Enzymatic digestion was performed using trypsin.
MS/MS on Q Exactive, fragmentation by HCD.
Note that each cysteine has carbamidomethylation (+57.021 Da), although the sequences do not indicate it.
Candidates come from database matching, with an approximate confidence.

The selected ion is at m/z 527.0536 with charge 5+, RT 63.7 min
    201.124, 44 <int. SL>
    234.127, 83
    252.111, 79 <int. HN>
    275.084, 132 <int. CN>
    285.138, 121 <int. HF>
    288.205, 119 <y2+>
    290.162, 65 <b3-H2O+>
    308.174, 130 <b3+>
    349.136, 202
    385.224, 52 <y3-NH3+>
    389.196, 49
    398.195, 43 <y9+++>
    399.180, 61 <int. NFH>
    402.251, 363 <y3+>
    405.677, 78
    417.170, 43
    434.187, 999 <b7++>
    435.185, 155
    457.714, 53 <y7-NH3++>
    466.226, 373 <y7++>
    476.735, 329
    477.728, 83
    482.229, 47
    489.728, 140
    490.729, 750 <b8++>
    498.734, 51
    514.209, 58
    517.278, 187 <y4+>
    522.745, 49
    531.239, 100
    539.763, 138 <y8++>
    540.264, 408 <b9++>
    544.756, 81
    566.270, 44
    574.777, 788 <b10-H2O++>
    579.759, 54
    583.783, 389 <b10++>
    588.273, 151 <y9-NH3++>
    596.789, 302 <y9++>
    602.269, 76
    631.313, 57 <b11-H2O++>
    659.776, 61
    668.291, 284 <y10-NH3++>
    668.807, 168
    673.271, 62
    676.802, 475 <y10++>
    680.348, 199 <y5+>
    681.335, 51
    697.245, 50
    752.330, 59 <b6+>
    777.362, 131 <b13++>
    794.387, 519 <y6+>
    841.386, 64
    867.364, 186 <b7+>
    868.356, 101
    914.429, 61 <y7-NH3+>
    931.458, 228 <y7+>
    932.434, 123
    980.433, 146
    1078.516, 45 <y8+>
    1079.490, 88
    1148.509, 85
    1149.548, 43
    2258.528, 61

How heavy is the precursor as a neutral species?
A neutral mass of 2630.232 Da follows from (m/z − 1.00728) × 5.

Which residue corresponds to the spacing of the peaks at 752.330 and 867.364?
gap=115.034; residue=aspartate (D); residue mass=115.027

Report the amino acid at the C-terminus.
Residue: arginine (R).

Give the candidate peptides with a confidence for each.
- GIHFCHDLVSLCNFHNYDNLR	99%

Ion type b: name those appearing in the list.
b3, b6, b7, b8, b9, b10 and b13.

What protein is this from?
Glutaminase kidney isoform, mitochondrial (GLS, O94925), residues 514 to 534.